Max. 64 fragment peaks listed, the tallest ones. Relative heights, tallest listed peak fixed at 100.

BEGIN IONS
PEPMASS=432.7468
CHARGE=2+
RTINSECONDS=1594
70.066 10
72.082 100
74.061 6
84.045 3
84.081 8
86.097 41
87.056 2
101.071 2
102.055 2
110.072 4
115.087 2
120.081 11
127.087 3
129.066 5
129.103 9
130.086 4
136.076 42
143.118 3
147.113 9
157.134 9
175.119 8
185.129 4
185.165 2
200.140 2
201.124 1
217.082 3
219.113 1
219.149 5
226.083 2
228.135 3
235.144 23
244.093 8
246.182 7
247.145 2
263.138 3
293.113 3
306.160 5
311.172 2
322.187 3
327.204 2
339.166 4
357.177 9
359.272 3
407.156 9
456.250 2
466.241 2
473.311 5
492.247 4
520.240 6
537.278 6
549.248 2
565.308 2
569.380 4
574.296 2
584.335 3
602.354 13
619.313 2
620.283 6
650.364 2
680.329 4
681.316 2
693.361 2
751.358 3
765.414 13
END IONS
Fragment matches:
Imm-V	72.082
Imm-E-H2O	84.045
Imm-K-NH3	84.081
Imm-L/I	86.097
Imm-N	87.056
Imm-E	102.055
y1-H2O	129.103
y1-NH3	130.086
Imm-Y	136.076
y1	147.113
internal NL-CO	200.140
internal EN-H2O	226.083
internal NL	228.135
a2	235.144
internal EN	244.093
y2	246.182
b2	263.138
internal YE	293.113
internal NLV	327.204
internal ENL-H2O	339.166
internal ENL	357.177
y3	359.272
internal YEN	407.156
internal ENLV	456.250
y4	473.311
internal YENL	520.240
y5-H2O	584.335
y5	602.354
b5	619.313
y6	765.414
Suggested sequence: VYENLVK - near certain, 99%
Monoisotopic mass: 863.4753 Da
Precursor mass error: +4.4 ppm
Cleavages seen: 6 of 6
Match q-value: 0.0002
Order not shown by the fragments: none

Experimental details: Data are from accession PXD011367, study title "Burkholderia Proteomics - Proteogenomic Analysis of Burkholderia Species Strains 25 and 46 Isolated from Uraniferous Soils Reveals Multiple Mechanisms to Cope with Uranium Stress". This sample is of Burkholderia sp. H5.7(2011) origin. The sample: strain: SRS-46; genome: SAMN08567954; material: cells; treatment: untreated (no uranium); dose: 0 µM uranium; time: 1 day; medium: 4 M medium with 0.04% yeast extract. Digested with trypsin. The mass spectrometer used for acquisition was Q Exactive.